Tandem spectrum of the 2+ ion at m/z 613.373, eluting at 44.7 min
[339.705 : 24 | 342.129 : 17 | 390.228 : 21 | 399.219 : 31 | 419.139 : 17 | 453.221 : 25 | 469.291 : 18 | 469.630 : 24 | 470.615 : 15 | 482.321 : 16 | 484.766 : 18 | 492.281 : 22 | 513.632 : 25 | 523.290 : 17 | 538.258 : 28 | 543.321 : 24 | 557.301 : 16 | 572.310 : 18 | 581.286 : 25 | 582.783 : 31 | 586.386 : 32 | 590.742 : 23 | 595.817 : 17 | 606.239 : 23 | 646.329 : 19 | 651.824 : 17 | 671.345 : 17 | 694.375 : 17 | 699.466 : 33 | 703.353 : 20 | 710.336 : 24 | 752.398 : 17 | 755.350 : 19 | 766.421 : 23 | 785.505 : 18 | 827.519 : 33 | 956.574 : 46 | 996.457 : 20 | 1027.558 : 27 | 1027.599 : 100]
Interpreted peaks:
y5	586.386
y6	699.466
y7	827.519
y8	956.574
y9	1027.599
b4	399.219
Peptide call: VVAEQLNLLVK [confident]
Intensity explained: 28%; Cleavages seen: 5 of 10; Residues whose order the peaks leave open: N7-K11

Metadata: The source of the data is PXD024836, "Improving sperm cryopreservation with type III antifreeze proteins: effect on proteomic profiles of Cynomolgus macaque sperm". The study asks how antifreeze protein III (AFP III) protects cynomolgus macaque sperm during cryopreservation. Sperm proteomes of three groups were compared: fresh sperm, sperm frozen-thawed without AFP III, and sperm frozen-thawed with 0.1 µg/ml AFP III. Experimental condition: organism: Macaca fascicularis; material: sperm. Peptides were produced with trypsin as the protease. These spectra were measured on timsTOF Pro.